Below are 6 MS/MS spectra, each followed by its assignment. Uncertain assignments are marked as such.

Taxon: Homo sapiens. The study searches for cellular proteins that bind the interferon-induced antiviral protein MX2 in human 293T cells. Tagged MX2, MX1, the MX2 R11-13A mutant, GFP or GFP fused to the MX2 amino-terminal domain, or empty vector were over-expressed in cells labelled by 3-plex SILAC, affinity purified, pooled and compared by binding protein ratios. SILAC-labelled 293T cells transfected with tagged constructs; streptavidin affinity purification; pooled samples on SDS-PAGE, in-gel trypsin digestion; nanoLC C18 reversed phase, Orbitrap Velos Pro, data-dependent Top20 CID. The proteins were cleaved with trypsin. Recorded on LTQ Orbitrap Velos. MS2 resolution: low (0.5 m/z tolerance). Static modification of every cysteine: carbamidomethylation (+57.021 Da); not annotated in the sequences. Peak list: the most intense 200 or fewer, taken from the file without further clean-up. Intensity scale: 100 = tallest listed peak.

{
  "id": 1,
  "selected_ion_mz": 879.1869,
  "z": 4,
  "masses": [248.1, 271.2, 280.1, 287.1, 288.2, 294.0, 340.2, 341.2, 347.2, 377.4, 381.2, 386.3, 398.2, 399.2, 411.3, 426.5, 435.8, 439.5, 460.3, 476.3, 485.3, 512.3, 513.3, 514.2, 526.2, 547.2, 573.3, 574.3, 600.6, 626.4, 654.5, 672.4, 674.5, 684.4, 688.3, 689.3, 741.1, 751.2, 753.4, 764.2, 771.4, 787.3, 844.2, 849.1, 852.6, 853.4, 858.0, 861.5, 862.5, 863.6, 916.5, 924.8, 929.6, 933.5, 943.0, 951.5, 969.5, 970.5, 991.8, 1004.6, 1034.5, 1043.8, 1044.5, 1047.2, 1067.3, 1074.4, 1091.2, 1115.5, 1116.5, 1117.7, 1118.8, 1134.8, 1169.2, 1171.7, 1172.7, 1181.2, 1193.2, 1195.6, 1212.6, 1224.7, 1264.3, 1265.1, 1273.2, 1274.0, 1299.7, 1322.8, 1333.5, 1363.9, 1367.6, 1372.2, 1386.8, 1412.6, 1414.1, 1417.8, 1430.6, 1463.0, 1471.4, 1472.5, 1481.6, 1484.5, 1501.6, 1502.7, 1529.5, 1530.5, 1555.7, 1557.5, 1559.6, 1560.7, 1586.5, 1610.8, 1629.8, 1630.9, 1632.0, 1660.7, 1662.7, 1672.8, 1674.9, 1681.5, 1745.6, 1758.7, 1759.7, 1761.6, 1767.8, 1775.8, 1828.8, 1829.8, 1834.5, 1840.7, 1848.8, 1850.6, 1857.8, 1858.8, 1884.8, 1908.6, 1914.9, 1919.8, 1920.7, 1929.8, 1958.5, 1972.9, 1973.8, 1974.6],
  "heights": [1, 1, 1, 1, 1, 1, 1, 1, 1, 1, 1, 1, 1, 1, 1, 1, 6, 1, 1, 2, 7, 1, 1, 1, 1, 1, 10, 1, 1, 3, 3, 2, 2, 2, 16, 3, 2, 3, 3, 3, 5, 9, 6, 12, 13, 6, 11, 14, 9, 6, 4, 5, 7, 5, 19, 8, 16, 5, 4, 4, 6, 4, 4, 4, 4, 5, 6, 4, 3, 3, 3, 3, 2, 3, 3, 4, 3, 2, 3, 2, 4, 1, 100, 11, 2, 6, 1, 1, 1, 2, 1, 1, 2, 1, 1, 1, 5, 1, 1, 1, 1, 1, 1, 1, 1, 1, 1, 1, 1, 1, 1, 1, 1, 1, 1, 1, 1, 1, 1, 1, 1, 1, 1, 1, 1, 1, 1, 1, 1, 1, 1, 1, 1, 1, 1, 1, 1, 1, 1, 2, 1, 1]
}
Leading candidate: QETISLVVVPSNVDIATTEALSMAQEVDPEGDR
ID confidence: secure, 99%
Lower-ranked matches: nothing close
PTMs: none
Error: -0.2 ppm
Bonds covered: 16 of 32
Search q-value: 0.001
Species: Homo sapiens
Peaks accounted for:
m/z 573.3: y5
m/z 688.3: y6
m/z 787.3: y7
m/z 1044.5: y9
m/z 1115.5: y10
m/z 924.8: y17++
m/z 1074.4: y20++
m/z 1181.2: y22++
m/z 1224.7: y23++
m/z 1273.2: y24++
m/z 1322.8: y25++
m/z 771.4: b7
m/z 969.5: b9
m/z 1034.5: b20++
m/z 1091.2: b21++
m/z 1134.8: b22++
m/z 1299.7: b25++
m/z 1471.4: b28++
m/z 654.5: b6-H2O
m/z 753.4: b7-H2O
m/z 852.6: b8-H2O
m/z 574.3: y5 isotope
m/z 689.3: y6 isotope
m/z 970.5: b9 isotope
m/z 1116.5: y10 isotope

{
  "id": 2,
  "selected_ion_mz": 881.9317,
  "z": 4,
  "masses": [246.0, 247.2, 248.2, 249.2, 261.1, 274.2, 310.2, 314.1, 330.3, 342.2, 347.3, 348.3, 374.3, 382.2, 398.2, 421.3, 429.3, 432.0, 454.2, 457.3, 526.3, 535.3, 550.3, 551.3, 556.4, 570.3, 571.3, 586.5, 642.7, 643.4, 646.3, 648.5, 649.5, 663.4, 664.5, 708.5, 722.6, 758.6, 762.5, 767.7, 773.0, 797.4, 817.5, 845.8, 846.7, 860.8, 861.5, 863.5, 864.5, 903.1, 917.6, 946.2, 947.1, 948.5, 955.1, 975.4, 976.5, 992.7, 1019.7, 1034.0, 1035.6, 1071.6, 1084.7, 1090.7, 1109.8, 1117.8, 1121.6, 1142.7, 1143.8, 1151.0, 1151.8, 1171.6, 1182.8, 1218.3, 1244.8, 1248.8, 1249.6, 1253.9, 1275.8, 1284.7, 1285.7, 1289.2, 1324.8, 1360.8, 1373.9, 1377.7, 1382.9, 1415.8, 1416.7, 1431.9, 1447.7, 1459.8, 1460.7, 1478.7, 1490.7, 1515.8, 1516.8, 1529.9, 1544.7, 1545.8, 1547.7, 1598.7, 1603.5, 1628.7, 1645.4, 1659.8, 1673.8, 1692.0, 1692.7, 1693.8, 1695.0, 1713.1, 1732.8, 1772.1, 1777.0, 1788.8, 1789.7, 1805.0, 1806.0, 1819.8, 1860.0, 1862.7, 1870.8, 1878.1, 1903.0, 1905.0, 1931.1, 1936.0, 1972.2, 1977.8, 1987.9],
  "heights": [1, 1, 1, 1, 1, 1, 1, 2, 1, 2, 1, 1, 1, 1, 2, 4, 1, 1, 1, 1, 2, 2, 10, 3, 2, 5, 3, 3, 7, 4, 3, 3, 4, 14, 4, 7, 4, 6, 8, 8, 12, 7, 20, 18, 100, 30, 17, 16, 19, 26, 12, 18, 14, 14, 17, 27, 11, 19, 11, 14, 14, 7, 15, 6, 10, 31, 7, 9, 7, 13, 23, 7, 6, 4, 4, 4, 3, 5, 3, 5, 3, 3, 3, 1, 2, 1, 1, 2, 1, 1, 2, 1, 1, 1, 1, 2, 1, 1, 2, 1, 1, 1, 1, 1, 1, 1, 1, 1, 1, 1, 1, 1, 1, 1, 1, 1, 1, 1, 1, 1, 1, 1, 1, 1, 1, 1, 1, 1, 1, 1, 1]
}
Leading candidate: FPDM[Oxidation]AANVIPVLMEFLSDNNEAAAADVLEFVR
ID confidence: secure, 99%
Lower-ranked matches: nothing close
PTMs: oxidation on M4
Error: -0.8 ppm
Bonds covered: 18 of 31
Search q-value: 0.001
Species: Homo sapiens
Peaks accounted for:
m/z 421.3: y3
m/z 550.3: y4
m/z 663.4: y5
m/z 762.5: y6
m/z 948.5: y8
m/z 1019.7: y9
m/z 1090.7: y10
m/z 817.5: y15++
m/z 860.8: y16++
m/z 917.6: y17++
m/z 1275.8: y23++
m/z 649.5: b6
m/z 975.4: b9
m/z 1171.6: b11
m/z 1284.7: b12
m/z 773.0: b14++
m/z 846.7: b15++
m/z 903.1: b16++
m/z 946.2: b17++
m/z 1117.8: b20++
m/z 1182.8: b21++
m/z 1253.9: b23++
m/z 1289.2: b24++
m/z 1324.8: b25++
m/z 1244.8: b23-H2O++
m/z 551.3: y4 isotope
m/z 664.5: y5 isotope
m/z 976.5: b9 isotope
m/z 1285.7: b12 isotope

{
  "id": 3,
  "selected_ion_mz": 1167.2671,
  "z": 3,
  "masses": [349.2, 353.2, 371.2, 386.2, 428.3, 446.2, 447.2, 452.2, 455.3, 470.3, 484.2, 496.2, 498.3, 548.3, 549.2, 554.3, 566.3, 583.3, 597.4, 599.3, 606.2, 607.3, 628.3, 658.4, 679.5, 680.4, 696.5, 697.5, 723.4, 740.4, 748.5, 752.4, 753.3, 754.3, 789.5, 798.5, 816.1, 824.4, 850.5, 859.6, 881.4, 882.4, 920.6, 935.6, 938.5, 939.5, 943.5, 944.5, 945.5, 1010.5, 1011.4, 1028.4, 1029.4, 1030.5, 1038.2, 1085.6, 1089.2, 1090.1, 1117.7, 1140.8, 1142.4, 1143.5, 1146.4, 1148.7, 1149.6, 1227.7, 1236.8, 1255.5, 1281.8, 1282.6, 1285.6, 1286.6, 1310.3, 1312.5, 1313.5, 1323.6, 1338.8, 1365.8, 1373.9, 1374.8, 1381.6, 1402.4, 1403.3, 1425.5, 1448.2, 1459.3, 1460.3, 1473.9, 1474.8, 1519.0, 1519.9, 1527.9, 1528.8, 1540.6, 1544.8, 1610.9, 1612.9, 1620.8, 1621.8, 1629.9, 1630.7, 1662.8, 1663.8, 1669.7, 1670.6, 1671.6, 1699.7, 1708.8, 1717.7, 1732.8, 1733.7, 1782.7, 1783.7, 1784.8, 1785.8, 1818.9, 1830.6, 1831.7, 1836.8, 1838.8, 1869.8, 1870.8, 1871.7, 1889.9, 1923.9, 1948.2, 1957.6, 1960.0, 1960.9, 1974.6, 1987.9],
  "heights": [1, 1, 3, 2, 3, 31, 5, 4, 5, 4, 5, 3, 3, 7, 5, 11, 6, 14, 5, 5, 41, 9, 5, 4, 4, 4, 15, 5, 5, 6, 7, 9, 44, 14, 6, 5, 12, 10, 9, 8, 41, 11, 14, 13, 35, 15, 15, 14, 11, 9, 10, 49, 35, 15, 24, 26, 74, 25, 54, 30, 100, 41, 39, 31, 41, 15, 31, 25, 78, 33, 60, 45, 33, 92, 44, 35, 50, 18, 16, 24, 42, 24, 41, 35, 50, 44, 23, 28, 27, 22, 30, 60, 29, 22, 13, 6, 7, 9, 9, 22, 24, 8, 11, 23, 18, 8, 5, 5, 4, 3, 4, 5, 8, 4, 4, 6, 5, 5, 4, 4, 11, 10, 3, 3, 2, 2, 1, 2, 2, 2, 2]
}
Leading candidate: LQELVLKNPSGSGPPLSIEDLGLNFQFCPSSR
ID confidence: secure, 99%
Lower-ranked matches: nothing close
PTMs: only the fixed ones
Error: -0.6 ppm
Bonds covered: 24 of 31
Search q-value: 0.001
Species: Homo sapiens
Peaks accounted for:
m/z 349.2: y3
m/z 446.2: y4
m/z 606.2: y5
m/z 753.3: y6
m/z 881.4: y7
m/z 1028.4: y8
m/z 1142.4: y9
m/z 1255.5: y10
m/z 628.3: y10++
m/z 1312.5: y11
m/z 1425.5: y12
m/z 1540.6: y13
m/z 1669.7: y14
m/z 1782.7: y15
m/z 1869.8: y16
m/z 1089.2: y19++
m/z 1117.7: y20++
m/z 1281.8: y24++
m/z 1338.8: y25++
m/z 1402.4: y26++
m/z 1459.3: y27++
m/z 1629.9: y30++
m/z 371.2: b3
m/z 484.2: b4
m/z 583.3: b5
m/z 696.5: b6
m/z 824.4: b7
m/z 938.5: b8
m/z 1323.6: b13
m/z 816.1: b16++
m/z 859.6: b17++
m/z 1960.0: b19
m/z 1038.2: b20++
m/z 1236.8: b24++
m/z 1310.3: b25++
m/z 1448.2: b27++
m/z 1527.9: b28++
m/z 1663.8: b31++
m/z 428.3: y4-H2O
m/z 1011.4: y8-NH3
m/z 1620.8: y30-H2O++
m/z 566.3: b5-NH3
m/z 1612.9: b16-H2O
m/z 850.5: b17-H2O++
m/z 1085.6: b21-H2O++
m/z 1227.7: b24-H2O++
m/z 1519.0: b28-H2O++
m/z 1610.9: b30-H2O++
m/z 935.6: y16++ or y26+++
m/z 447.2: y4 isotope
m/z 607.3: y5 isotope
m/z 697.5: b6 isotope
m/z 754.3: y6 isotope
m/z 882.4: y7 isotope
m/z 939.5: b8 isotope
m/z 1029.4: y8 isotope
m/z 1143.5: y9 isotope
m/z 1313.5: y11 isotope
m/z 1670.6: y14 isotope
m/z 1870.8: y16 isotope
m/z 1960.9: b19 isotope

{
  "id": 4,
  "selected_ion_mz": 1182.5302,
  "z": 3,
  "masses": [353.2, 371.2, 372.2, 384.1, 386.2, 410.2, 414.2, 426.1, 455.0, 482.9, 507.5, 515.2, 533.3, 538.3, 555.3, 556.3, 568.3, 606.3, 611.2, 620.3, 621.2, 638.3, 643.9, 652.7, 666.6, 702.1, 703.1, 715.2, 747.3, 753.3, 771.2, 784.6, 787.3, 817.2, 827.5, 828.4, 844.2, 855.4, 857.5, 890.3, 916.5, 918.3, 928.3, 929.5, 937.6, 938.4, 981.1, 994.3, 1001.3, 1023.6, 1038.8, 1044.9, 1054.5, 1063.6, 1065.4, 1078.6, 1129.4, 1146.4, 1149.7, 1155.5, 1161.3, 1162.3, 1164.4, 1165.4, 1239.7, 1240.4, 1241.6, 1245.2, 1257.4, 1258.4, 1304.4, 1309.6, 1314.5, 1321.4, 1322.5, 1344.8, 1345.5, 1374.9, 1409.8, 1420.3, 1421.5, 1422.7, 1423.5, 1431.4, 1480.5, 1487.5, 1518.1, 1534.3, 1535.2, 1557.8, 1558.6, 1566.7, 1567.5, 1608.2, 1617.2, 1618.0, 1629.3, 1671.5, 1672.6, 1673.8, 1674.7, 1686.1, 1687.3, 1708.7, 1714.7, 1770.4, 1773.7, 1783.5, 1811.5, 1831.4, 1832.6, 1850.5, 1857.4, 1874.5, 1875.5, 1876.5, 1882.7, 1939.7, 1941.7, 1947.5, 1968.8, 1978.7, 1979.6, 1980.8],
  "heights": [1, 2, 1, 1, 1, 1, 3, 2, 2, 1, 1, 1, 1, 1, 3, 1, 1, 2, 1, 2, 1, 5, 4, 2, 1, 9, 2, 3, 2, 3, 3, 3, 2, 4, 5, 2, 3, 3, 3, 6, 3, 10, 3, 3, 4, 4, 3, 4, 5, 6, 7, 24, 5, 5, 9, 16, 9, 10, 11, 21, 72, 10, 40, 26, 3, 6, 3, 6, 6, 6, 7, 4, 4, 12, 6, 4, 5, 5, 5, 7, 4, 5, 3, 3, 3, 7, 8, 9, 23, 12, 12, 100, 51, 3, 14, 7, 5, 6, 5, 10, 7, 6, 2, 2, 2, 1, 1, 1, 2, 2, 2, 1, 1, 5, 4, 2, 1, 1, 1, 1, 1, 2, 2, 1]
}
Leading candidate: AKLTPGCEAEAETEAICFFVQQFTDM[Oxidation]EHNR
ID confidence: secure, 99%
Lower-ranked matches: nothing close
PTMs: oxidation on M26
Error: -0.3 ppm
Bonds covered: 20 of 29
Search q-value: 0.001
Species: Homo sapiens
Peaks accounted for:
m/z 426.1: y3
m/z 555.3: y4
m/z 702.1: y5
m/z 817.2: y6
m/z 918.3: y7
m/z 1065.4: y8
m/z 1321.4: y10
m/z 1567.5: y12
m/z 1714.7: y13
m/z 994.3: y15++
m/z 1309.6: y21++
m/z 1518.1: y25++
m/z 1566.7: y26++
m/z 1044.9: y26+++
m/z 1617.2: y27++
m/z 1078.6: y27+++
m/z 1673.8: y28++
m/z 414.2: b4
m/z 928.3: b9
m/z 1257.4: b12
m/z 1487.5: b14
m/z 1671.5: b16
m/z 916.5: b17++
m/z 1978.7: b18
m/z 1314.5: b23++
m/z 1422.7: b25++
m/z 1629.3: b28++
m/z 1686.1: b29++
m/z 1304.4: y10-NH3
m/z 1480.5: y24-H2O++
m/z 1557.8: y26-H2O++
m/z 703.1: y5 isotope
m/z 1258.4: b12 isotope
m/z 1322.5: y10 isotope
m/z 1672.6: b16 isotope
m/z 1979.6: b18 isotope

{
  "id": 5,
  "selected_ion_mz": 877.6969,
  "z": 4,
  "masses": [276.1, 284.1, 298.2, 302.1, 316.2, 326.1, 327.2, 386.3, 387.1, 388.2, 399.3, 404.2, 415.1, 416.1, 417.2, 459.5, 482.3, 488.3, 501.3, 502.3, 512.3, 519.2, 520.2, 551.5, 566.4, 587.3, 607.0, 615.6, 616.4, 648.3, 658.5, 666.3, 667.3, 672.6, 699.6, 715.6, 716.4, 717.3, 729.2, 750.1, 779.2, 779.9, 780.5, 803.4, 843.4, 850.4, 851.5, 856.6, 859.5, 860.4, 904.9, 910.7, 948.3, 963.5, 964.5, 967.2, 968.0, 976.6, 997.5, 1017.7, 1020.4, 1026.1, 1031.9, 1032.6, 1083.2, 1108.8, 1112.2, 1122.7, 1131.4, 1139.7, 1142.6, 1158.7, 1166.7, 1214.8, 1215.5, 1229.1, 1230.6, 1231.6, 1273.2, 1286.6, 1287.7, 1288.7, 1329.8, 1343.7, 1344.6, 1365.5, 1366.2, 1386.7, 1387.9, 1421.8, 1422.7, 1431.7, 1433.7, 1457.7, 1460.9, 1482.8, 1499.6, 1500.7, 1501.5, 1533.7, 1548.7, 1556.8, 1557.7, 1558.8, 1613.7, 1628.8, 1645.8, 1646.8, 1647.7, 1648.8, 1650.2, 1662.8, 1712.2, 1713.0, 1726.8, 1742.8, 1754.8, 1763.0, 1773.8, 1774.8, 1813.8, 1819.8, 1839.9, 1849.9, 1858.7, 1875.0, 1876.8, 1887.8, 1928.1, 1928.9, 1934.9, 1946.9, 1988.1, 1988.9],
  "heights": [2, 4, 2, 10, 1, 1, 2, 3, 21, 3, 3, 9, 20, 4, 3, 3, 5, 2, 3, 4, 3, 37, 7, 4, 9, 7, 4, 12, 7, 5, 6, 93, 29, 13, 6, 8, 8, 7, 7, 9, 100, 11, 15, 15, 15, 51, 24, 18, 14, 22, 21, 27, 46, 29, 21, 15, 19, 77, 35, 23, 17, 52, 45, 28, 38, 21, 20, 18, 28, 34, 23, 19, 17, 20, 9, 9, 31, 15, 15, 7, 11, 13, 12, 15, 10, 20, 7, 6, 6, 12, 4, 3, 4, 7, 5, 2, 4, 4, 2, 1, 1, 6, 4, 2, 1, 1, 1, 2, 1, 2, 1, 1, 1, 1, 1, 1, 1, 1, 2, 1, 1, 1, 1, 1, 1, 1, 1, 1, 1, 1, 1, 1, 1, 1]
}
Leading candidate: VSDIPQYSQLVLNVCETLQEEVIALFDQTR
ID confidence: secure, 99%
Lower-ranked matches: nothing close
PTMs: only the fixed ones
Error: -0.5 ppm
Bonds covered: 17 of 29
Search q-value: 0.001
Species: Homo sapiens
Peaks accounted for:
m/z 276.1: y2
m/z 404.2: y3
m/z 519.2: y4
m/z 666.3: y5
m/z 850.4: y7
m/z 963.5: y8
m/z 482.3: y8++
m/z 976.6: y16++
m/z 1026.1: y17++
m/z 1083.2: y18++
m/z 1139.7: y19++
m/z 302.1: b3
m/z 415.1: b4
m/z 512.3: b5
m/z 803.4: b7
m/z 566.4: b10++
m/z 1230.6: b11
m/z 1343.7: b12
m/z 1457.7: b13
m/z 1556.8: b14
m/z 1946.9: b17
m/z 1273.2: b22++
m/z 1329.8: b23++
m/z 1365.5: b24++
m/z 1421.8: b25++
m/z 386.3: y3-H2O
m/z 501.3: y4-H2O
m/z 502.3: y4-NH3
m/z 648.3: y5-H2O
m/z 1431.7: y12-NH3
m/z 284.1: b3-H2O
m/z 1214.8: b21-H2O++
m/z 387.1: y3-NH3 or a4
m/z 779.2: y6 or b14++
m/z 416.1: b4 isotope
m/z 520.2: y4 isotope
m/z 667.3: y5 isotope
m/z 851.5: y7 isotope
m/z 964.5: y8 isotope
m/z 1231.6: b11 isotope
m/z 1344.6: b12 isotope
m/z 1557.7: b14 isotope

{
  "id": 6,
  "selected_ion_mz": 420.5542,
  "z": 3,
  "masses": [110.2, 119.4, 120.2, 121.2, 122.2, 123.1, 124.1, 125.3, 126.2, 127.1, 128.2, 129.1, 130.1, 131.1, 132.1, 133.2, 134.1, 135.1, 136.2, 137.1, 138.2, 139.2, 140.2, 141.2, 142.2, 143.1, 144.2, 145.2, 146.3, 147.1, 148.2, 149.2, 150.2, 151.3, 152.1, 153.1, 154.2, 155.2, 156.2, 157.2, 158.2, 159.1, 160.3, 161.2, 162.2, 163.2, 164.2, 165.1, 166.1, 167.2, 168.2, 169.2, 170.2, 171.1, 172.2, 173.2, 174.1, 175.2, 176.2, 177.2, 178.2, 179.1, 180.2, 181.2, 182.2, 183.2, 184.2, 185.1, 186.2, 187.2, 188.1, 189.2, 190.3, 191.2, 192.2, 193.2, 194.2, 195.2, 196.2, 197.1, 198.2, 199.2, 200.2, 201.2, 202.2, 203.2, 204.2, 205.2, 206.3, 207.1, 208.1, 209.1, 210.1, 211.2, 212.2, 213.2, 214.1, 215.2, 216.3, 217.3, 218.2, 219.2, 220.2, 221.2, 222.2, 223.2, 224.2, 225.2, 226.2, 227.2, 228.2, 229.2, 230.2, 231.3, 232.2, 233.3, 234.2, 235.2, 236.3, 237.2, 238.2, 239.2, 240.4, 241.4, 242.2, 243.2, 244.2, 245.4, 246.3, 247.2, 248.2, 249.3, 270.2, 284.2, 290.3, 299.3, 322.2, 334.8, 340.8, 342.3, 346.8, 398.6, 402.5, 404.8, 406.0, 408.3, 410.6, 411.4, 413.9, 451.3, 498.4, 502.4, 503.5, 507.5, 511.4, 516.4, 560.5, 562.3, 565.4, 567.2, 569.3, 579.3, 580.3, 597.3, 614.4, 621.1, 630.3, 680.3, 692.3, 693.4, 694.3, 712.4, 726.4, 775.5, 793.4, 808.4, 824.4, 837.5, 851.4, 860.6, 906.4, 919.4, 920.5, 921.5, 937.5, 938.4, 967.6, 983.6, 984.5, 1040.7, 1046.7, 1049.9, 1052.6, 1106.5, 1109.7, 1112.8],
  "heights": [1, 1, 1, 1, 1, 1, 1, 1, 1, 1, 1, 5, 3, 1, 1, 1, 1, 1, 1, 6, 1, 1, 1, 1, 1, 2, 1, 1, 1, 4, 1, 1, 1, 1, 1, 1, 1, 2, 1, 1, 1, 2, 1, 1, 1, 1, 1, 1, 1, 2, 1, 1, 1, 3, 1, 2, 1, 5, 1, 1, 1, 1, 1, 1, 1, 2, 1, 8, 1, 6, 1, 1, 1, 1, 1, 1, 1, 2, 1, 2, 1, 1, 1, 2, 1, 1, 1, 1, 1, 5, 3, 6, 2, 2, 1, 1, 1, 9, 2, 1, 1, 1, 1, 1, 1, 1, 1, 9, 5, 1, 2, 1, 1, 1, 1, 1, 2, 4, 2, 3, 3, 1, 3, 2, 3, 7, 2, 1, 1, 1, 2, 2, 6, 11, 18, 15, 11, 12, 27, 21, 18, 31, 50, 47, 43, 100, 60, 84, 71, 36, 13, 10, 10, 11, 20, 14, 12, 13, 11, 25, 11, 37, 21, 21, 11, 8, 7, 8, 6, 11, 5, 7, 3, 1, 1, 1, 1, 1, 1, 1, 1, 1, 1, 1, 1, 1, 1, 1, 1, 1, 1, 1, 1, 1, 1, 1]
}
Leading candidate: FFRGATELYR
ID confidence: uncertain, 50%
Lower-ranked matches: nothing close
Peaks accounted for:
m/z 175.2: y1
m/z 579.3: b5
m/z 290.3: b5++
m/z 680.3: b6
m/z 340.8: b6++
m/z 404.8: y7++ or b7++
m/z 451.3: y3 or b3
m/z 562.3: y4-H2O or b5-NH3